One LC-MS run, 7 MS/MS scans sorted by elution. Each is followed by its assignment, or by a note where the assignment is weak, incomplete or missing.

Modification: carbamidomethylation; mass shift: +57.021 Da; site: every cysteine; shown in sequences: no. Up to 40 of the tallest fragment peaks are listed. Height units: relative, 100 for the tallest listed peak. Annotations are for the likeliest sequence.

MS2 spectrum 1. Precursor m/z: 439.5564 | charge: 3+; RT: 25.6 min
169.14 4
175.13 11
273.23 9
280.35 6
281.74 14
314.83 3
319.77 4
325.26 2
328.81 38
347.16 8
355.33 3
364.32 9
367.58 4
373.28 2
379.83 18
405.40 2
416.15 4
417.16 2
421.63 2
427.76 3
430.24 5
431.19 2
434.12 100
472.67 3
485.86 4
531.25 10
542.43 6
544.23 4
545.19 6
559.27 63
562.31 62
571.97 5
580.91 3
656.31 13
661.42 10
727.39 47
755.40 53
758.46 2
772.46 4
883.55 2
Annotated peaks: y1 at 175.13; y3 at 347.16; y4 at 434.12; y5 at 562.31; y5^2+ at 281.74; y6 at 661.42; y7 at 758.46; y7^2+ at 379.83; y9^2+ at 472.67; b3 at 373.28; b4 at 430.24; b5 at 559.27; b6 at 656.31; b6^2+ at 328.81; b7 at 755.40; b8 at 883.55; b9^2+ at 485.86; b11^2+ at 571.97; y2-NH3 at 273.23; y4-H2O at 416.15; y5-H2O at 544.23; b6-H2O^2+ at 319.77; a5 at 531.25
Best hit: SERGEPVKSGDR
Confidence in the match: very high
Close rivals: none
PTMs: none; Elemental formula: C52H89N19O21; Bonds covered: 8 of 11; Order not shown by the fragments: S1-R3, G10-D11

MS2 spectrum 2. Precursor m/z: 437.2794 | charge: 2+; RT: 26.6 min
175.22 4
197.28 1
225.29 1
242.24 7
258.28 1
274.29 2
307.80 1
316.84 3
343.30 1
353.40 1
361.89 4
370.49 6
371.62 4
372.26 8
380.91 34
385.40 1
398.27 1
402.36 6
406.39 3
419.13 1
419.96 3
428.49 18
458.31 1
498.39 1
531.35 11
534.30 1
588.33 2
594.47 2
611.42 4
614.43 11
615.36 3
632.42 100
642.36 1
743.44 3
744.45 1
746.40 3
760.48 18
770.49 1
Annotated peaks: y1 at 175.22; y2 at 274.29; y3 at 402.36; y4 at 531.35; y5 at 632.42; y5^2+ at 316.84; y6 at 760.48; y6^2+ at 380.91; b2 at 242.24; y5-H2O at 614.43; y6-NH3 at 743.44; precursor-H2O^2+ at 428.49; y6-NH3 iso1 at 744.45
Best hit: IKTEKVR
Confidence in the match: very high
Close rivals: none
PTMs: none; Elemental formula: C38H72N12O11; Bonds covered: 6 of 6; Order not shown by the fragments: none

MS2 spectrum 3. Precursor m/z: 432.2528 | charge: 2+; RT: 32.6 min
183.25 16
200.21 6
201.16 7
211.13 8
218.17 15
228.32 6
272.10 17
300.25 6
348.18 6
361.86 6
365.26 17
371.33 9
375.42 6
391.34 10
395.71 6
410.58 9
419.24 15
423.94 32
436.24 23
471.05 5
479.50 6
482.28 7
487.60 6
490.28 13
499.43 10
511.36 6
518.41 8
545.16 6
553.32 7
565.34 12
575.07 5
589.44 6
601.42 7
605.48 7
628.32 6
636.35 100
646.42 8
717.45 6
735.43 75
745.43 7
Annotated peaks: y2 at 218.17; y3 at 365.26; y4 at 436.24; y5 at 565.34; y6 at 636.35; y7 at 735.43; b2 at 228.32; b5 at 499.43; b6 at 646.42; y2-NH3 at 201.16; y3-NH3 at 348.18; y4-NH3 at 419.24; b2-NH3 at 211.13; b5-NH3 at 482.28; b6-H2O at 628.32
Best hit: KVAEAFAK
Confidence in the match: very high
Close rivals: none
PTMs: none; Elemental formula: C40H66N10O11; Bonds covered: 6 of 7; Order not shown by the fragments: A7-K8

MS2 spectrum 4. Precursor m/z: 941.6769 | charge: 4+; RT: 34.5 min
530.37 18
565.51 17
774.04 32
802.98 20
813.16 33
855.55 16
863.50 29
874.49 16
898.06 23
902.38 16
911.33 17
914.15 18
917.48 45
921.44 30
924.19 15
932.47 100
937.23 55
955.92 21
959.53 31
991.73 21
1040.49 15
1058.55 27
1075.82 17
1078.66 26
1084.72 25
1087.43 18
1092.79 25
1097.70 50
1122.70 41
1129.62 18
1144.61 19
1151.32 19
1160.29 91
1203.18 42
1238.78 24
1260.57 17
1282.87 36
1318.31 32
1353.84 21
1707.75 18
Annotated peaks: y16^2+ at 921.44; y19^2+ at 1075.82; y21^2+ at 1160.29; y21^3+ at 774.04; y22^3+ at 802.98; y24^2+ at 1282.87; y24^3+ at 855.55; y25^2+ at 1318.31; y26^2+ at 1353.84; b5 at 530.37; b11 at 1058.55; b12 at 1129.62; b12^2+ at 565.51; b25^3+ at 813.16; b10 or y28^3+ at 959.53; y18^2+ or b11-H2O at 1040.49; precursor-H2O^4+ at 937.23
Best hit: SASFHPSSSAVAASASPAATHQKPCCSHGKDHDSGTK
Confidence in the match: high
Close rivals: none
PTMs: only the fixed ones; Elemental formula: C154H239N51O56S2; Bonds covered: 9 of 36; Order not shown by the fragments: S1-H5, P6-V11, S14-A15, P17-A18, A19-H21, Q22-C25, C26-K37

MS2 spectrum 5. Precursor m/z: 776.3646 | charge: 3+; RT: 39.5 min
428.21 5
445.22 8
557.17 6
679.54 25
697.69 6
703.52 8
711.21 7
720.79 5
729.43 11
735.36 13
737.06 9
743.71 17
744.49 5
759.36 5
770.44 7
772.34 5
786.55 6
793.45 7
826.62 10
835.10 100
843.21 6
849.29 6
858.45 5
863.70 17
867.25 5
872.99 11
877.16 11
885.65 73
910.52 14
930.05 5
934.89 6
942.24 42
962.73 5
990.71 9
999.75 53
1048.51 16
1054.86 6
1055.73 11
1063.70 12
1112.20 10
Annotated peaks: y7 at 910.52; y11^2+ at 679.54; y12^2+ at 737.06; y13^2+ at 786.55; y14^2+ at 835.10; y14^3+ at 557.17; y15^2+ at 885.65; y16^2+ at 942.24; y17^2+ at 999.75; y18^2+ at 1063.70; b4 at 445.22; b17^2+ at 934.89; b14-H2O^2+ at 743.71; y17-H2O^2+ or b18-NH3^2+ at 990.71; precursor-H2O^3+ at 770.44
Best hit: NSQDITPVDNSMDSNIHQRR
Confidence in the match: very high
Close rivals: none
PTMs: none; Elemental formula: C92H151N33O36S; Bonds covered: 10 of 19; Order not shown by the fragments: N1-S2, N10-D13, S14-H17, Q18-R20

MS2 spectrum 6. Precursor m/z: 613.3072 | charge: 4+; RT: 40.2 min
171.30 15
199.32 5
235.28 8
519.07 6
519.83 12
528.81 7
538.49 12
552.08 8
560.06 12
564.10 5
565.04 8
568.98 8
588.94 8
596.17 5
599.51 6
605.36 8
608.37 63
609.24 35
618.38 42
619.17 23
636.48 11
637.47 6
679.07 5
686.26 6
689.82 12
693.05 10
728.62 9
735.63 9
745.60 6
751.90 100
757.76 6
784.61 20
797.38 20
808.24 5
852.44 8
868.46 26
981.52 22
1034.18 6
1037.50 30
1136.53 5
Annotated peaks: y10^2+ at 560.06; y11^2+ at 608.37; b12^2+ at 618.38; y7-H2O at 784.61; y11-H2O^2+ at 599.51
Best hit: APTYSSSSESHTPQTSLTSLQIK
Confidence in the match: low
Close rivals: none

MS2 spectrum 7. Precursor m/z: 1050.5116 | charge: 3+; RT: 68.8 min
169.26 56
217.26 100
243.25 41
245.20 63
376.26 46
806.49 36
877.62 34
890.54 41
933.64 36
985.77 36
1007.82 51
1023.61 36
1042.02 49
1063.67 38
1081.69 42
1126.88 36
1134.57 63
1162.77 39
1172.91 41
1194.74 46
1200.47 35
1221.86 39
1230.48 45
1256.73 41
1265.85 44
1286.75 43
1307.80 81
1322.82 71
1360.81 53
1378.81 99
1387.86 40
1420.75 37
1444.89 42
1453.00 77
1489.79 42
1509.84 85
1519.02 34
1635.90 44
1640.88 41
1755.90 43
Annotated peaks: y3 at 376.26; y13 at 1420.75; y21^2+ at 1172.91; y23^2+ at 1286.75; y27^2+ at 1519.02; b2 at 245.20; b7 at 806.49; b8 at 877.62; b10 at 1134.57; b23^2+ at 1256.73; b25^2+ at 1387.86; b27^2+ at 1509.84; a2 at 217.26
Best hit: IMGEFEVAEQPEQKINKGADLLAMMDEL
Confidence in the match: high
Close rivals: none
PTMs: none; Elemental formula: C136H221N33O46S3; Bonds covered: 10 of 27; Order not shown by the fragments: G3-F5, E6-V7, E9-Q10, P11-I15, N16-A23, D26-E27

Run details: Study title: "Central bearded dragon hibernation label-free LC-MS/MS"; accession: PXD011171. The sample is from Pogona vitticeps. Tissue homogenized in RIPA buffer with protease inhibitors, trypsin digestion, nanoLC C18 60 min gradient, Orbitrap Fusion Lumos positive DDA, HCD with ion-trap MS2, label-free quantification, Mascot search. Proteins were digested with trypsin. Mass spectrometer used: Orbitrap Fusion Lumos. Low-resolution MS/MS; allow 0.5 m/z on fragment masses.